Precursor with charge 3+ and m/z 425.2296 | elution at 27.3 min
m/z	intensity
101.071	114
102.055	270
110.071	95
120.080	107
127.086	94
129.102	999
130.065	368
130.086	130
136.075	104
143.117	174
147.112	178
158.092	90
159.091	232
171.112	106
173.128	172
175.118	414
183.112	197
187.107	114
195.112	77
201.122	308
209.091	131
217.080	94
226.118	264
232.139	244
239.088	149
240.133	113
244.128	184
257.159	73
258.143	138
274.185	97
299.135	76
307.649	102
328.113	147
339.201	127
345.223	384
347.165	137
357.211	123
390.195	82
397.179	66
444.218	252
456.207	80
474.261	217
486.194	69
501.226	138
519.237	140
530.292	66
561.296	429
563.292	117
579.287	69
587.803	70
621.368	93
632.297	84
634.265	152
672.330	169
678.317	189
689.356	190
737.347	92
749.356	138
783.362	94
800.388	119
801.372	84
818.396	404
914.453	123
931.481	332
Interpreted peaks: 101.071 = imm(Q), 102.055 = imm(E), 158.092 = y1-NH3, 175.118 = y1, 187.107 = a2, 257.159 = y2-NH3, 274.185 = y2, 345.223 = y3, 357.211 = int DKL, 474.261 = y4, 530.292 = y9²⁺, 561.296 = y5, 579.287 = y10-NH3²⁺, 587.803 = y10²⁺, 672.330 = y6-NH3, 689.356 = y6, 800.388 = y7-H2O, 801.372 = y7-NH3, 818.396 = y7, 914.453 = y8-NH3, 931.481 = y8
Assignment: VDKLEQSEAVR
Match confidence: confident
Formula: C53H92N16O20
Calculated monoisotopic mass: 1272.6674 Da
Precursor error: -0.3 ppm
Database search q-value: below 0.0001
Protein match: Clathrin heavy chain (MEDL_5852, A0A8S3Q3R5)
Location: 1641-1651
Protein's organism: Mytilus edulis
Looks chimeric with: KPDDWDENEK/3 at m/z 425.85, with 147.112 = y1, 390.195 = y3, 456.207 = b4, 519.237 = y4, 634.265 = y5

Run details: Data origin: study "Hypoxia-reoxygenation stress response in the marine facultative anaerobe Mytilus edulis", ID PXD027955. The material is from Mytilus edulis. Sample conditions: material: digestive gland mitochondria; extract: phosphoprotein enrichment; treatment: normoxic control. Proteolysis: trypsin. The instrument used was Q Exactive.